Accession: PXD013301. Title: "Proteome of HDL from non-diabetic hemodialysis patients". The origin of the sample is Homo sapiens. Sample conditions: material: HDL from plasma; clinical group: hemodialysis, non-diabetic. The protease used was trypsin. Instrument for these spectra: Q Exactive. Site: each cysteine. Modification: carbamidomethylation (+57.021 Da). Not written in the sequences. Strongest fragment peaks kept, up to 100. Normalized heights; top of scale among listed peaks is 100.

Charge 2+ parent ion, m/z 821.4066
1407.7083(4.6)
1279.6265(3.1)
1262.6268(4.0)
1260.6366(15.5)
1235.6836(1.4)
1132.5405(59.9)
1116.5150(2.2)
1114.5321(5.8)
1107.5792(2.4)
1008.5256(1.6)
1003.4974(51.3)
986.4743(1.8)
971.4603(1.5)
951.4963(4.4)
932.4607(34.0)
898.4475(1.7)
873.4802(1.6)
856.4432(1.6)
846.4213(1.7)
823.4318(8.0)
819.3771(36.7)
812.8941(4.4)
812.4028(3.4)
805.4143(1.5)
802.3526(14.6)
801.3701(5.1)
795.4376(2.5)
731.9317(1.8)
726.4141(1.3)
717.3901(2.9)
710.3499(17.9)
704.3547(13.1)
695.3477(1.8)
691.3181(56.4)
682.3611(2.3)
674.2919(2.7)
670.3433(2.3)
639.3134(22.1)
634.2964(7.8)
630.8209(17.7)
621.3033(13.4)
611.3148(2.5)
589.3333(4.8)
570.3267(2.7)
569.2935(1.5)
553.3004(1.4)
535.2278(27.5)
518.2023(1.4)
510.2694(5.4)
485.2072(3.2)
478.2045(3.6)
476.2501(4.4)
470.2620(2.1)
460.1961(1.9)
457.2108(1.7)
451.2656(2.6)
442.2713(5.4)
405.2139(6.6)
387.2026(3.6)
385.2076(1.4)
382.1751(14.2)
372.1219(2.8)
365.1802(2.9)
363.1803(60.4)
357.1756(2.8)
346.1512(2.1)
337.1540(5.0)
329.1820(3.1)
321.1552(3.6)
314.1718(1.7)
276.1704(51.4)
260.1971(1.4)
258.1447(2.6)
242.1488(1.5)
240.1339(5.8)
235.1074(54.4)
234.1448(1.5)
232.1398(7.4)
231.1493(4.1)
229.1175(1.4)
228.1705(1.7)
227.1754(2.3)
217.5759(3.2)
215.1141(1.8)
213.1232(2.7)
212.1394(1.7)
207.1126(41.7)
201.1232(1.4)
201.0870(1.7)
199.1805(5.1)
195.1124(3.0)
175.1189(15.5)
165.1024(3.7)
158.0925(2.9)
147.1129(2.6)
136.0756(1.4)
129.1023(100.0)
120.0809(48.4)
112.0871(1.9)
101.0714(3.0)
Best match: SFFKEALQGVGDMGR
Est. probability: 99%
Formula: C72H112N20O22S; Calculated mass: 1640.7981 Da; Mass error: +0.3 ppm; Bonds covered: 13 of 14; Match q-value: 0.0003; Protein: Serum amyloid A-4 protein (SAA4, P35542); Precursor neutral mass: 1640.799 Da; Order not fixed by the main ion series: S1-F2
Fragment ions: y1 at 175.1189 | y2 at 232.1398 | y3 at 363.1803 | y4 at 478.2045 | y5 at 535.2278 | y6 at 634.2964 | y7 at 691.3181 | y8 at 819.3771 | y9 at 932.4607 | y10 at 1003.4974 | y11 at 1132.5405 | y12 at 1260.6366 | y12(2+) at 630.8209 | y13 at 1407.7083 | y13(2+) at 704.3547 | b2 at 235.1074 | b3 at 382.1751 | b4 at 510.2694 | b5 at 639.3134 | b6 at 710.3499 | b7 at 823.4318 | b8 at 951.4963 | b8(2+) at 476.2501 | b10 at 1107.5792 | b12 at 1279.6265 | y1-NH3 at 158.0925 | y2-NH3 at 215.1141 | y3-NH3 at 346.1512 | y4-H2O at 460.1961 | y5-NH3 at 518.2023 | y7-NH3 at 674.2919 | y7-H2O(2+) at 337.1540 | y8-H2O at 801.3701 | y8-NH3 at 802.3526 | y10-NH3 at 986.4743 | y11-H2O at 1114.5321 | y13-H2O(2+) at 695.3477 | b5-H2O at 621.3033 | a2 at 207.1126 | a5 at 611.3148 | a7 at 795.4376 | prec-H2O(2+) at 812.4028 | prec-NH3(2+) at 812.8941 | internal EA at 201.0870 | internal KE-H2O at 240.1339 | internal LQ at 242.1488 | internal KE at 258.1447 | internal FK at 276.1704 | internal EAL at 314.1718 | internal KEA at 329.1820 | internal FKE-H2O at 387.2026 | internal FKE at 405.2139 | Q immonium at 101.0714 | R-NH3 immonium at 112.0871 | F immonium at 120.0809